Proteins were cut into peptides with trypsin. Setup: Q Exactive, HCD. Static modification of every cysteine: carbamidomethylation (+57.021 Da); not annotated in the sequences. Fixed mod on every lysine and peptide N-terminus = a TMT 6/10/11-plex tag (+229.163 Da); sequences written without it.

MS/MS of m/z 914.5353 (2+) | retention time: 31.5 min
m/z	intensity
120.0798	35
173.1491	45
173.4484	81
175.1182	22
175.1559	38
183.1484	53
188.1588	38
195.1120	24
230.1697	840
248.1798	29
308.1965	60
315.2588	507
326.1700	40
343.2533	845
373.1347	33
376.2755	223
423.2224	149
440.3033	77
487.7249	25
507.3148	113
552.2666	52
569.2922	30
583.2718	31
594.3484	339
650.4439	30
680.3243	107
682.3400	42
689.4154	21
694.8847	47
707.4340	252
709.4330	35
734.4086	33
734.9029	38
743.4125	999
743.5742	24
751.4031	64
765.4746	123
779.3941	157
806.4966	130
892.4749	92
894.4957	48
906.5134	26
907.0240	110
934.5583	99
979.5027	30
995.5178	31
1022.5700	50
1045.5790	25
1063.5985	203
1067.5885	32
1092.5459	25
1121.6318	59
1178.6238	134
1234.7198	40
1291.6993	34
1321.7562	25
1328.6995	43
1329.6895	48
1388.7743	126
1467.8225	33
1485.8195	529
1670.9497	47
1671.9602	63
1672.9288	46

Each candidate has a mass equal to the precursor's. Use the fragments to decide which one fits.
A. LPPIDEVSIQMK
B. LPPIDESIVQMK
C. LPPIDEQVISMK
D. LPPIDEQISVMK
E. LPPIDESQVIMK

Pick C, LPPIDEQVISMK. Matched b and y ions: 16 for A, 16 for B, 21 for C, 18 for D and 16 for E.

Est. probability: 99%
Peak identities:
int PP	195.1120
tag ion	230.1697
int PPI	308.1965
a1+	315.2588
int PID	326.1700
b1+	343.2533
int DEQ	373.1347
y1+	376.2755
int PPID	423.2224
b2+	440.3033
y2+	507.3148
int PPIDE	552.2666
int PIDEQ	583.2718
y3+	594.3484
b4+	650.4439
int PPIDEQ	680.3243
int PIDEQV	682.3400
y4-H2O+	689.4154
y10++	694.8847
y4+	707.4340
y11-H2O++	734.4086
y11-NH3++	734.9029
y11++	743.4125
b5+	765.4746
y5+	806.4966
y6+	934.5583
b7+	1022.5700
y7-H2O+	1045.5790
y7+	1063.5985
b8+	1121.6318
y8+	1178.6238
b9+	1234.7198
y9+	1291.6993
b10+	1321.7562
y10+	1388.7743
y11-H2O+	1467.8225
y11+	1485.8195